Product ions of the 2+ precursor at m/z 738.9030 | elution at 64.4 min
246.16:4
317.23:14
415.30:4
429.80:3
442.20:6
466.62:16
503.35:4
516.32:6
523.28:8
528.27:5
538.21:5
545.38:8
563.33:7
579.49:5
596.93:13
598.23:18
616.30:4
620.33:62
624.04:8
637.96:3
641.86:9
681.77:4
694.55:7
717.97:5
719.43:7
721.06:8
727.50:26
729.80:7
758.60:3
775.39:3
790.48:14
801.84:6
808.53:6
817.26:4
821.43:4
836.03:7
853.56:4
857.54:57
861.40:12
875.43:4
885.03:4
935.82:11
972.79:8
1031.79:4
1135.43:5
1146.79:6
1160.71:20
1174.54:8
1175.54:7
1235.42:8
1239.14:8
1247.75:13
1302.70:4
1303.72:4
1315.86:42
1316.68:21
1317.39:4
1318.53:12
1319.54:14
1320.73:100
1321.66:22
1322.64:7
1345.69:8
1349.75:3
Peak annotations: y2 at 246.16, y3 at 317.23, y5-NH3 at 528.27, y5 at 545.38, y6 at 616.30, b3 at 620.33, b4 at 719.43, y8 at 758.60, b5 at 790.48, y9 at 857.54, b6 at 861.40, b9 at 1160.71, b11 at 1302.70, b11 iso1 at 1303.72
Peptide: [TMTpro]-AEDVAAAVEAAR [0.99]
PTMs: a TMTpro tag on the N-terminus; Molecular formula: C56[13C]7H106N16[15N]2O22; Calculated monoisotopic mass: 1475.7905 Da; Error: +0.7 ppm; Matched intensity: 29%; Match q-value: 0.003; Organism: Homo sapiens; Precursor neutral mass: 1475.791 Da

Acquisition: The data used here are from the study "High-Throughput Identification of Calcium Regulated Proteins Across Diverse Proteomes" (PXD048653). Source species: Homo sapiens. Recorded for this sample: strain: HEK293T; material: cell lysate, soluble fraction after heating; treatment: thermal gradient 42-62 °C (PISA); fraction: 3. Digestion: trypsin. Fragmentation by CID; spectra measured on Orbitrap Eclipse. Fragment masses are of low resolution, good to about 0.5 m/z.